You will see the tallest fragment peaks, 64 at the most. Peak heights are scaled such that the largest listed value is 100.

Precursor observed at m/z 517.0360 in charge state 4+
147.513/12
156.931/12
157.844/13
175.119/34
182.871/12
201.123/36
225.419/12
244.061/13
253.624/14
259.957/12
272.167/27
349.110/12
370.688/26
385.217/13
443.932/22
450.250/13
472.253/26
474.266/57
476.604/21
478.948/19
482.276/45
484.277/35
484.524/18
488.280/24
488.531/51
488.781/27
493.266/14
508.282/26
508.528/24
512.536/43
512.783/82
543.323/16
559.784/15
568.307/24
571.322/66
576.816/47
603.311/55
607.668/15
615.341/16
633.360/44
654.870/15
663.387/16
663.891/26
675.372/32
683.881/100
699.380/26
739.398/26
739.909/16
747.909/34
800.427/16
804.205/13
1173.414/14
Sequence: DLRSVQTLQRKHEGLER
Est. probability: 99%
Modified residues: none
Chemical formula: C86H149N31O28
Calculated monoisotopic mass: 2064.1188 Da
Explained intensity: 60%
Bonds covered: 11 of 16
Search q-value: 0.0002
Source protein: Spectrin alpha chain isoform X1 (LOC113494614, A0A7E5VKL6)
Taxon: Trichoplusia ni
Precursor neutral mass: 2064.115 Da
Explained peaks: 175.119: y1 | 474.266: y4 | 603.311: y5 | 370.688: y6^2 | 512.783: y8^2 | 576.816: y9^2 | 633.360: y10^2 | 683.881: y11^2 | 747.909: y12^2 | 385.217: b3 | 472.253: b4 | 571.322: b5 | 699.380: b6 | 800.427: b7 | 663.387: b11^2 | 488.280: b12^3 | 568.307: y9-17^2 | 675.372: y11-17^2 | 739.398: y12-17^2 | 654.870: b11-17^2 | 201.123: a2 | 543.323: a5 | 512.536: parent-18^4

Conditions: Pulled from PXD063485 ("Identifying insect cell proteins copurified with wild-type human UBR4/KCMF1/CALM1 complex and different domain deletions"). The sample was prepared from Trichoplusia ni. The sample: strain: High Five cells; material: purified recombinant human UBR4/KCMF1/CALM1 complex with copurified insect proteins; extract: HisTrap affinity and size-exclusion purification. Proteins were digested with Asp-N. Acquisition details: instrument Orbitrap Exploris 480, fragmentation HCD.